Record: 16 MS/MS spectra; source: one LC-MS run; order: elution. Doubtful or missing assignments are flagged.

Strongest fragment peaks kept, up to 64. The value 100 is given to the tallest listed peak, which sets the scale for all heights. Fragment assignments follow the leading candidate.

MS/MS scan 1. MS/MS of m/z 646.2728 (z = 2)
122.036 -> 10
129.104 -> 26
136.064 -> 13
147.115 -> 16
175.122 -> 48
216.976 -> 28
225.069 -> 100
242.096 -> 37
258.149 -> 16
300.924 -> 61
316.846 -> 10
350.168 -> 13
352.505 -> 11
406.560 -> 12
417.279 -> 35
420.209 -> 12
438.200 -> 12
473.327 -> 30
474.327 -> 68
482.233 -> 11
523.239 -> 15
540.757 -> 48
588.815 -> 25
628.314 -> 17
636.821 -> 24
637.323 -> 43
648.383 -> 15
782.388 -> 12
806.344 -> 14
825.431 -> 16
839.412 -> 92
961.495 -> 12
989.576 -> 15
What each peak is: no ion series assigned
Leading candidate: unknown

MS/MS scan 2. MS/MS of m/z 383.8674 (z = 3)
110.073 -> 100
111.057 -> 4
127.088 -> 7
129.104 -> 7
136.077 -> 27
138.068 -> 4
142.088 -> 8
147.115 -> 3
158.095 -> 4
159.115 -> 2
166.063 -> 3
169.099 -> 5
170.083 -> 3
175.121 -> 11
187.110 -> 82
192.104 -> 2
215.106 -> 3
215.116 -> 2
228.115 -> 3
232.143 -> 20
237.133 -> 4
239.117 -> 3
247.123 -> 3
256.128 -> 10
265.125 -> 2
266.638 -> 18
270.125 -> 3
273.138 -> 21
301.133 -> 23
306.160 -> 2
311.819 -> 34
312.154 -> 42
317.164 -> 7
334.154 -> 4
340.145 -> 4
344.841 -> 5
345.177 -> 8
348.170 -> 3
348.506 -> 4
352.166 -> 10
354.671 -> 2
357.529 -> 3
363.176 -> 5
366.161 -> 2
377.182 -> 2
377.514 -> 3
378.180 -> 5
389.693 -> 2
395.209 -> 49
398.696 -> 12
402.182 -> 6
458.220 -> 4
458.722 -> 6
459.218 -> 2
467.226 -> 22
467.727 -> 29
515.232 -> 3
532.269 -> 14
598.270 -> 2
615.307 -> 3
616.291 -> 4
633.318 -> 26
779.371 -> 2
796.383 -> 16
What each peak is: no ion series assigned
Leading candidate: no confident match

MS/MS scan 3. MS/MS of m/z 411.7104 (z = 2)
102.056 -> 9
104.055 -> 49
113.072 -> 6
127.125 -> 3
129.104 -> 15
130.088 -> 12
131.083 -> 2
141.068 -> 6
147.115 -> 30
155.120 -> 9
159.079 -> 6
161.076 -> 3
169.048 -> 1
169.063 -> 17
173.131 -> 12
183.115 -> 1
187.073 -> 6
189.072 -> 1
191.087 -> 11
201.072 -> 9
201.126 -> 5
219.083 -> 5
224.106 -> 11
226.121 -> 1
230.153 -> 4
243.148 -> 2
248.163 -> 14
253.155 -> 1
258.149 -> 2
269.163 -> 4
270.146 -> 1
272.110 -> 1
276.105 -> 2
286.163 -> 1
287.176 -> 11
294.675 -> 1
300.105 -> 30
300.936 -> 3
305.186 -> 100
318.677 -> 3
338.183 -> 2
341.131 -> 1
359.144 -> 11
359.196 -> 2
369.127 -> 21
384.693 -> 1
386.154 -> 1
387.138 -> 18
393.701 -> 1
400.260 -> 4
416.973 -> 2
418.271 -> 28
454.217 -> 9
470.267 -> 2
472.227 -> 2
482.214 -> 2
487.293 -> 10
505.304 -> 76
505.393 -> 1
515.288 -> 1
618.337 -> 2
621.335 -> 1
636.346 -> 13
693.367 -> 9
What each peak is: 305.186 -> y3, 505.304 -> y5, 104.055 -> M immonium, 300.105 -> b3-H2O, 147.115 -> y1, 418.271 -> y4, 387.138 -> b4-H2O, 169.063 -> b2-H2O, 129.104 -> y1-H2O, 248.163 -> y2, 636.346 -> y6, 130.088 -> y1-NH3, 191.087 -> internal MS-CO, 287.176 -> y3-H2O, 487.293 -> y5-H2O, 693.367 -> y7, 201.072 -> internal MS-H2O, 102.056 -> a1, 187.073 -> b2, 159.079 -> a2, 219.083 -> internal MS, 201.126 -> y4-NH3 2+, 400.260 -> y4-H2O, 230.153 -> y2-H2O, 161.076 -> internal GM-CO, 318.677 -> y6 2+, 618.337 -> y6-H2O, 276.105 -> internal GMS, 338.183 -> y7-H2O 2+, 359.196 -> internal SIGT, 258.149 -> internal SIG, 189.072 -> internal GM, 253.155 -> y5 2+
Leading candidate: EGMSIGTK (confidence 98%)

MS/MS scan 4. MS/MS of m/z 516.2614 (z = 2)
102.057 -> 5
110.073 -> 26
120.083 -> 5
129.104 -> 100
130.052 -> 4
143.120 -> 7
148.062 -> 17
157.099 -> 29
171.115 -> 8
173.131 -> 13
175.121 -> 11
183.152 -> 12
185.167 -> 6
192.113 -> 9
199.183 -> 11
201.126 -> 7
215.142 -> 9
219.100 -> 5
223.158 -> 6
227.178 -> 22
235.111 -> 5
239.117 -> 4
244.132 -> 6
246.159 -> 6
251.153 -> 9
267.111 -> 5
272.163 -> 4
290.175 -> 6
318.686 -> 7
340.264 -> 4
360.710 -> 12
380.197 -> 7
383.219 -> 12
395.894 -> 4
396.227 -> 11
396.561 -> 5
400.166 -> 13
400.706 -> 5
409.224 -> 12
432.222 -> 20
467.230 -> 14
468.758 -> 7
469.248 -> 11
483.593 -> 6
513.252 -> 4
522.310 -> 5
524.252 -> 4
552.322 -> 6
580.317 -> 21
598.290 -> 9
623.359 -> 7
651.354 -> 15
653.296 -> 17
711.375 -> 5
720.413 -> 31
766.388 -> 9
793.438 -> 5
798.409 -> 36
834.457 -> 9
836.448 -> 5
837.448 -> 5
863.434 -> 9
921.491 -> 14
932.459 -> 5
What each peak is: no ion series assigned
Leading candidate: unidentified

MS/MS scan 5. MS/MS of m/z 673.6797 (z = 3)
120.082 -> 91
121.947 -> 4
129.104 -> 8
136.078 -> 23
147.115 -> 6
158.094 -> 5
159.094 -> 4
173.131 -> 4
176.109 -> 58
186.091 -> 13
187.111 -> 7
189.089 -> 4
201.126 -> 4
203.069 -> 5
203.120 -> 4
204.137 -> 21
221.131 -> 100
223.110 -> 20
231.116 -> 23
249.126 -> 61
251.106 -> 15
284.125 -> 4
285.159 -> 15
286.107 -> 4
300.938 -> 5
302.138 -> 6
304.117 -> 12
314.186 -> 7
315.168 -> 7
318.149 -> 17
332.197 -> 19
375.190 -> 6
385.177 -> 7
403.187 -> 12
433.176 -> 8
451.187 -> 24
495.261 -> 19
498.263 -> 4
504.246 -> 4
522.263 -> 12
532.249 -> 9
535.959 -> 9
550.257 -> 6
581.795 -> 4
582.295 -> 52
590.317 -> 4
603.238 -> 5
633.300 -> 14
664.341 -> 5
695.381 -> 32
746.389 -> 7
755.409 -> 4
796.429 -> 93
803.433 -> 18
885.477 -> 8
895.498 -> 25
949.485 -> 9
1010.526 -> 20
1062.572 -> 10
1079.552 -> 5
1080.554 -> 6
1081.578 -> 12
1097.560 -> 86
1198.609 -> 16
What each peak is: no ion series assigned
Leading candidate: unassigned

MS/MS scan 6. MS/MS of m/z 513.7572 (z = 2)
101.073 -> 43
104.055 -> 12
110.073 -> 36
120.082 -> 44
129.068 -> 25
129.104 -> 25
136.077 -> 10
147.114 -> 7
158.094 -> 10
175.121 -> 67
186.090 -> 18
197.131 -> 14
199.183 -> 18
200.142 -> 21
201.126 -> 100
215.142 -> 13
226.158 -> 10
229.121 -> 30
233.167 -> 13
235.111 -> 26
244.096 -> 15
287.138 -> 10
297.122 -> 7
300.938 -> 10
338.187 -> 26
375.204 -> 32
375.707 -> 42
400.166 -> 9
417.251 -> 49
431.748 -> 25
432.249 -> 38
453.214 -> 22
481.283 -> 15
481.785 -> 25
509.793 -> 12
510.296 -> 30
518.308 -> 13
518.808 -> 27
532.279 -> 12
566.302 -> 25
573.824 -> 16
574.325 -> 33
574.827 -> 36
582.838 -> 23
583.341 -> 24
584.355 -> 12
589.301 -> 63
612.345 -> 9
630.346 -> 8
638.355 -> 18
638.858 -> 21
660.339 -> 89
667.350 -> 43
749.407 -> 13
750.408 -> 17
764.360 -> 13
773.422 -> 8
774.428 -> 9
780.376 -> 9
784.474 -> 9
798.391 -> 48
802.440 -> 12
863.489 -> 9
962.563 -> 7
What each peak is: 201.126 -> a2, 175.121 -> y1, 798.391 -> y6, 667.350 -> y5, 229.121 -> b2, 566.302 -> y4, 453.214 -> y3, 104.055 -> M immonium, 136.077 -> Y immonium, 158.094 -> y1-NH3, 780.376 -> y6-H2O
Leading candidate: DIMTIYDR (confidence 90%)
Apparently also in the isolation window: KPDLSAHLVGQQIAGDLER, charge 4, m/z 512.53; its peaks: 226.158 -> b2, 417.251 -> y3, 532.279 -> y4, 589.301 -> y5, 612.345 -> b6, 660.339 -> y6, 749.407 -> b7, 773.422 -> y7

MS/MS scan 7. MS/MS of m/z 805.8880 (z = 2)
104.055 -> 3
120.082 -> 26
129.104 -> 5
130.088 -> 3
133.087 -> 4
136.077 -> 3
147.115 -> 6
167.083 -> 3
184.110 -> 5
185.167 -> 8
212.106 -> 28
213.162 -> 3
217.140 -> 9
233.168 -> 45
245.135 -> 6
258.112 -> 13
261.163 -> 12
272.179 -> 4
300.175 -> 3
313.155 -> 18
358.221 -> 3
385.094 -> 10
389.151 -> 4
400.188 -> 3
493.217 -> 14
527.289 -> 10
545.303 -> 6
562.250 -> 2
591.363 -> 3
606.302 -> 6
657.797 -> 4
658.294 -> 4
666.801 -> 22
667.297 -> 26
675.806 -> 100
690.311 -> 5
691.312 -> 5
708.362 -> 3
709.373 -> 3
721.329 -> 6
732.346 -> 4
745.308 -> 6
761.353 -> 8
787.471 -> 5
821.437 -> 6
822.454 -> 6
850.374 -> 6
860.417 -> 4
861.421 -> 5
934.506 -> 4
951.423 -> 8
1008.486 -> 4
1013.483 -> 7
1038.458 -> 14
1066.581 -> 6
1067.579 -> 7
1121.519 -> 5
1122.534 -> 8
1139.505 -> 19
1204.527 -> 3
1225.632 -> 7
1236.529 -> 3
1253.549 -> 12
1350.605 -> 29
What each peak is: no ion series assigned
Leading candidate: unassigned

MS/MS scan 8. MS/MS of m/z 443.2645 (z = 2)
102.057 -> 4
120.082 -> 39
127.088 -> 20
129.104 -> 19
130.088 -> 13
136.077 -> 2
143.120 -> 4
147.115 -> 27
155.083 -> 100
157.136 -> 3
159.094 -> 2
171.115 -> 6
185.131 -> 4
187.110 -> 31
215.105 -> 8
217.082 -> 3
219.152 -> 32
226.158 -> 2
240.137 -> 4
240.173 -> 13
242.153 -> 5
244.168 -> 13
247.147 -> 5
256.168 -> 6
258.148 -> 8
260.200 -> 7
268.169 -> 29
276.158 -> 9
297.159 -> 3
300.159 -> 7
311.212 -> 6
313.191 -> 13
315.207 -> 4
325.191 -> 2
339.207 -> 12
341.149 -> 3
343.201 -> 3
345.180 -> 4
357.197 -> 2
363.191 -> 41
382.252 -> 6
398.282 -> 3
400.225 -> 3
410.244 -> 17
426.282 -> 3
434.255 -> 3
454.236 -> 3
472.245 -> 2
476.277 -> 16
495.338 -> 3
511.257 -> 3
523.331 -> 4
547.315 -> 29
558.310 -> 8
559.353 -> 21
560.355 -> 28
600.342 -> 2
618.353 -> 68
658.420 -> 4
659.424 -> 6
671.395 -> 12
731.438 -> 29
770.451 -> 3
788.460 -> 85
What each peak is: 147.115 -> y1, 129.104 -> y1-H2O, 244.168 -> a3, 130.088 -> y1-NH3, 260.200 -> y2, 171.115 -> b2, 143.120 -> a2, 102.057 -> E immonium, 400.225 -> b4, 434.255 -> precursor-H2O 2+
Leading candidate: LGTQPEIK (confidence 25%) / PEVVEAIK as its M+1 isotope (confidence 10%)

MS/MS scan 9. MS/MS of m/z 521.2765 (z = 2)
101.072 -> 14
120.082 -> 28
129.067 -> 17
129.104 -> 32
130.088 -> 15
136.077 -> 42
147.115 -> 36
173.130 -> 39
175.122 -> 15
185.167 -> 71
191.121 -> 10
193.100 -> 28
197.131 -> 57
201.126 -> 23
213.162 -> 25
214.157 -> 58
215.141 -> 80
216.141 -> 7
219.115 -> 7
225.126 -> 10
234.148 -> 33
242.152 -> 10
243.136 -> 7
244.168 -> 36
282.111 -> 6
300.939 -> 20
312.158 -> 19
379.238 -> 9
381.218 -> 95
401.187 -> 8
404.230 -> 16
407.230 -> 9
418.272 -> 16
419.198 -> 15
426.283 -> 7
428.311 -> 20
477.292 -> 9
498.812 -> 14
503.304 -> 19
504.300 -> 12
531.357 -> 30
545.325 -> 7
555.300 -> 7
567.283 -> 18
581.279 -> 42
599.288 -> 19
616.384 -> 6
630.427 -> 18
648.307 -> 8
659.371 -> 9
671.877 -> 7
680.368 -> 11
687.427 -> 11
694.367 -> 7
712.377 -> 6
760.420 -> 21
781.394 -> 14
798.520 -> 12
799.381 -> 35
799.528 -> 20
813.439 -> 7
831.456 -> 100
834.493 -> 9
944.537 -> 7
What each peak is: no ion series assigned
Leading candidate: unassigned

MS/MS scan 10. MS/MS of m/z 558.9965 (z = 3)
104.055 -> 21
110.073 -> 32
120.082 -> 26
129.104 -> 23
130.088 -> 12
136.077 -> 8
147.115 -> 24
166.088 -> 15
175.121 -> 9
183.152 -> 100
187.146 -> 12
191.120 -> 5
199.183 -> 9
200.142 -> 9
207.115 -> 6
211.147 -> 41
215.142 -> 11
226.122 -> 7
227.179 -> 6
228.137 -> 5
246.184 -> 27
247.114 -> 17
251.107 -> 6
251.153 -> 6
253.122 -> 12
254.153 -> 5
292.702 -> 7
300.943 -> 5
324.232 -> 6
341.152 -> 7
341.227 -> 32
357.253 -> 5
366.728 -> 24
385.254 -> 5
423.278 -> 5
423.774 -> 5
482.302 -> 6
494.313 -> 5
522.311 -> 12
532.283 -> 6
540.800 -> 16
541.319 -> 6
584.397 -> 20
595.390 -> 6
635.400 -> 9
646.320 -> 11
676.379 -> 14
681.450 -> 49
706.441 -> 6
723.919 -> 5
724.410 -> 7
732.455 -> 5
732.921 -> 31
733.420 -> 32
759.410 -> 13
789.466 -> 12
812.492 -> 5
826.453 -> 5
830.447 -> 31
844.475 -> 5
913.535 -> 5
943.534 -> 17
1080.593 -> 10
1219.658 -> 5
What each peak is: no ion series assigned
Leading candidate: no peptide assigned

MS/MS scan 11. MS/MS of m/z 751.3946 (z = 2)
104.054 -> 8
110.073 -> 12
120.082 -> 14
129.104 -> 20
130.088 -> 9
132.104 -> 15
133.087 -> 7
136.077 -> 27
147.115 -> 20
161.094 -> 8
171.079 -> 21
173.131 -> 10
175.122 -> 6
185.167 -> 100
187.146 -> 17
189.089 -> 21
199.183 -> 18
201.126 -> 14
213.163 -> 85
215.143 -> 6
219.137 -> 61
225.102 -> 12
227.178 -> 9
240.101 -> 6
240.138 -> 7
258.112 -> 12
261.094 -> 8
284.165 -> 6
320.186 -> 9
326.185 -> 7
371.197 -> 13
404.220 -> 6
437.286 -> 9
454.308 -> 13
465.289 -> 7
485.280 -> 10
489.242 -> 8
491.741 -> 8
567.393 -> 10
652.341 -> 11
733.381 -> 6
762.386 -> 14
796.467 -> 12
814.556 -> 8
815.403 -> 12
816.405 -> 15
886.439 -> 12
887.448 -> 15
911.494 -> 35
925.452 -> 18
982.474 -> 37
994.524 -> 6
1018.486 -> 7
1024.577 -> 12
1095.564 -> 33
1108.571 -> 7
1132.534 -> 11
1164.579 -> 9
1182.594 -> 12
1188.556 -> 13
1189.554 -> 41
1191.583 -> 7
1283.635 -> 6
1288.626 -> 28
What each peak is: no ion series assigned
Leading candidate: no peptide assigned

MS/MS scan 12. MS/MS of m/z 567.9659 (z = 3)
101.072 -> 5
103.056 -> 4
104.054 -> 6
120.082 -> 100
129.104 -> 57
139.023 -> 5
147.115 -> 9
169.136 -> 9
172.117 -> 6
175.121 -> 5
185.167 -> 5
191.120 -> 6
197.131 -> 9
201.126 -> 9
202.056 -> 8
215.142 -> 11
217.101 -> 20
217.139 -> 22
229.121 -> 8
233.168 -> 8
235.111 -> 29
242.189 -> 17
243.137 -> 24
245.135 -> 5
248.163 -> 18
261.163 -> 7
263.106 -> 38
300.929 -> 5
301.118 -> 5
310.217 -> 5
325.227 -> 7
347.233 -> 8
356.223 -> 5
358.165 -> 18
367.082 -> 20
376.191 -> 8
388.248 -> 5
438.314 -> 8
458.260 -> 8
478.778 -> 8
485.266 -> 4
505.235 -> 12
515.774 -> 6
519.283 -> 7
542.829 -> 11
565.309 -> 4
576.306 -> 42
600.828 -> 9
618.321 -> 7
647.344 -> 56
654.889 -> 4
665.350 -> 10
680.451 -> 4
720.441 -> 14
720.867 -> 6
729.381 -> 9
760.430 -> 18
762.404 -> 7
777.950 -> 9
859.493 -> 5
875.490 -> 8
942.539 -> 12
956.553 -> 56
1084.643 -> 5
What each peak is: no ion series assigned
Leading candidate: no confident match

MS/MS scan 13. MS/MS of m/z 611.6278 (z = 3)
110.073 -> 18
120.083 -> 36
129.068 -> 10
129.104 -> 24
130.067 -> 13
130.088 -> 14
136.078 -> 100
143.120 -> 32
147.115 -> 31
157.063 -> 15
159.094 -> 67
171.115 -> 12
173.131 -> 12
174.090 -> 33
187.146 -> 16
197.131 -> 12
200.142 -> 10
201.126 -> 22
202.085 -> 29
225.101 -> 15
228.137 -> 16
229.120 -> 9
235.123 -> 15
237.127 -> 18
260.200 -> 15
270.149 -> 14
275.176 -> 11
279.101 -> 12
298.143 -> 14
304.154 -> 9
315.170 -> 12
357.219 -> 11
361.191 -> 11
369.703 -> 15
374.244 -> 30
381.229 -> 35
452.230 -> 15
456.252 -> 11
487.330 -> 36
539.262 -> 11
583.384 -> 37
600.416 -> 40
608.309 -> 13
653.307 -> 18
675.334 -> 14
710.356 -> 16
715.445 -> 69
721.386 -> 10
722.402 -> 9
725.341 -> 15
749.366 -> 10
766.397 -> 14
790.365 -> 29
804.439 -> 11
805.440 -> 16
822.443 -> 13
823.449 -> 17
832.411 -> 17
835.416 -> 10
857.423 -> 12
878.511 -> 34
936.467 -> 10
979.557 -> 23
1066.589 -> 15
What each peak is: 136.078 -> Y immonium, 159.094 -> W immonium, 120.083 -> F immonium, 381.229 -> y3, 147.115 -> y1, 790.365 -> y6, 129.104 -> y1-H2O, 110.073 -> H immonium, 710.356 -> b6, 130.088 -> y1-NH3, 675.334 -> y5, 197.131 -> a2, 857.423 -> b7
Leading candidate: (pyro)-QINKENFWDYMPHK (confidence 70%)
Apparently also in the isolation window: NSLSHNLSTYDLLNIK, charge 3, m/z 611.33; its peaks: 202.085 -> b2, 260.200 -> y2, 315.170 -> b3, 374.244 -> y3, 487.330 -> y4, 539.262 -> b5, 600.416 -> y5, 653.307 -> b6, 715.445 -> y6, 766.397 -> b7, 878.511 -> y7, 979.557 -> y8, 1066.589 -> y9

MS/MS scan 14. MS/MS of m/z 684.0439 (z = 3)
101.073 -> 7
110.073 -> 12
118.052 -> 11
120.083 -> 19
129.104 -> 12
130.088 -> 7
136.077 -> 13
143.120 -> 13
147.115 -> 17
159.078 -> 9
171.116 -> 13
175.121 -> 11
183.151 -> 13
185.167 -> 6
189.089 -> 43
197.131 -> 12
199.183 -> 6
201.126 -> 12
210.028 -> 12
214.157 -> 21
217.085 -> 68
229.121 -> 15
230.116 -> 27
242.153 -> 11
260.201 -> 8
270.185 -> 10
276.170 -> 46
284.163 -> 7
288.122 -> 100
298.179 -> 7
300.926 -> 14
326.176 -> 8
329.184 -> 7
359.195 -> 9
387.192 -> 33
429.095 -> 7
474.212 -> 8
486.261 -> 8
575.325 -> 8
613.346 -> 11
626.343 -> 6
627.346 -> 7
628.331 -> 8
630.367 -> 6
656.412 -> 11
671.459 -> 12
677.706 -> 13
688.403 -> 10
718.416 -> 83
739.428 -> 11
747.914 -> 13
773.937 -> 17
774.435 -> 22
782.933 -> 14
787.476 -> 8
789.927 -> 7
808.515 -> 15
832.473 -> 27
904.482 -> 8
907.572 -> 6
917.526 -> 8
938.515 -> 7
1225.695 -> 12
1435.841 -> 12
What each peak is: no ion series assigned
Leading candidate: unidentified

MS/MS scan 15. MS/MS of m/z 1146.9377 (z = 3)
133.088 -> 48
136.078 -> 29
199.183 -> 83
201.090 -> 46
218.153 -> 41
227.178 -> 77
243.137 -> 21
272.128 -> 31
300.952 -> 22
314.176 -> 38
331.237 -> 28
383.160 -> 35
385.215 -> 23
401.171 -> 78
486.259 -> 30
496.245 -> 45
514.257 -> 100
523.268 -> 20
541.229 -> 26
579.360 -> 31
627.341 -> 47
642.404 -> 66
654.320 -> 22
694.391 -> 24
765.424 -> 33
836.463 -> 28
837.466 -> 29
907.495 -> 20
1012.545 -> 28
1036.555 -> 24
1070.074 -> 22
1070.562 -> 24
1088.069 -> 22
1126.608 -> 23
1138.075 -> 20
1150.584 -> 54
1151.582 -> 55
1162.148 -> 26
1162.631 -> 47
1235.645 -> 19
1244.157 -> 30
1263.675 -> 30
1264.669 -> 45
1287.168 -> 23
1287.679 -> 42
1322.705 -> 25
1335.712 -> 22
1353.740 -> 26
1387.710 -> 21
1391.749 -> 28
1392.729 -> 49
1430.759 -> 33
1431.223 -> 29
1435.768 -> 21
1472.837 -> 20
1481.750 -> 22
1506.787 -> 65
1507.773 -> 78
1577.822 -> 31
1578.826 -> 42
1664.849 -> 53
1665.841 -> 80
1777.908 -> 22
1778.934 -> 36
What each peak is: no ion series assigned
Leading candidate: no peptide assigned

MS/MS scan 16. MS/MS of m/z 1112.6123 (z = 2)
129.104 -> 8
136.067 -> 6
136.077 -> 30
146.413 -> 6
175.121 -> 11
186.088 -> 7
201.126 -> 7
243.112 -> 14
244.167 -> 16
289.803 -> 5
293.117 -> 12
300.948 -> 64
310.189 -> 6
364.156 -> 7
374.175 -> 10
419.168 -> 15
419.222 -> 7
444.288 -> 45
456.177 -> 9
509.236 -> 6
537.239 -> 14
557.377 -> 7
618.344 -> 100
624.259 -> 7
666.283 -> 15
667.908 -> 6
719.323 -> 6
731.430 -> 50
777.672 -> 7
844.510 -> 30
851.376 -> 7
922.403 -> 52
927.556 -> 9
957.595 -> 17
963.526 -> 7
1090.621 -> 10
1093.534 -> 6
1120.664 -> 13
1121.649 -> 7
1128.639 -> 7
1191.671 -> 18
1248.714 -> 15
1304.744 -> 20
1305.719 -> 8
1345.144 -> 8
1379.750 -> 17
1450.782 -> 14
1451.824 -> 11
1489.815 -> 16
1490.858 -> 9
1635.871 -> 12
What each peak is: no ion series assigned
Leading candidate: no reliable match

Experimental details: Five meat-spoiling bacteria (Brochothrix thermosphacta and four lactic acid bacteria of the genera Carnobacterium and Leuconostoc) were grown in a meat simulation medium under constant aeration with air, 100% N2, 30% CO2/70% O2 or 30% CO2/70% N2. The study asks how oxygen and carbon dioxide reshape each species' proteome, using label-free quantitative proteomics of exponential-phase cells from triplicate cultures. The sample: material: bacterial cells; medium: meat simulation medium; time: exponential growth phase. Proteins were subjected to digestion with trypsin. Fragmentation was carried out by HCD, with Q Exactive HF-X as the instrument.